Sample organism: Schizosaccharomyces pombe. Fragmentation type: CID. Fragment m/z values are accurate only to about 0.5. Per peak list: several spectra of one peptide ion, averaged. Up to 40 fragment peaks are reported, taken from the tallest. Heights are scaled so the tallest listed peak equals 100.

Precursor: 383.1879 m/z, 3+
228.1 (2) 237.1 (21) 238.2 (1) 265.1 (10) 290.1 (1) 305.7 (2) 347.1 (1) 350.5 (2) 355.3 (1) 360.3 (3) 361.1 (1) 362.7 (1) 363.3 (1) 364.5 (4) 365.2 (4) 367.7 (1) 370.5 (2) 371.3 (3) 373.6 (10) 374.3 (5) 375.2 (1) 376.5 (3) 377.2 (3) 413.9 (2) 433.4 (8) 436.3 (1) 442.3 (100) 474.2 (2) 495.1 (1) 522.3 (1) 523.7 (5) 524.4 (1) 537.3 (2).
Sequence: TYGTDINHAR
Confidence in the match: 0.99
Modifications: none | Calculated monoisotopic mass: 1146.5418 Da | Protein match: Phosphatidylethanolamine N-methyltransferase (cho2, O74787) | Residues: 342-351
Annotated peaks:
305.7	y5^2
442.3	y8^2
523.7	y9^2
265.1	b2
365.2	y3-18
433.4	y8-18^2
374.3	b7-18^2
237.1	a2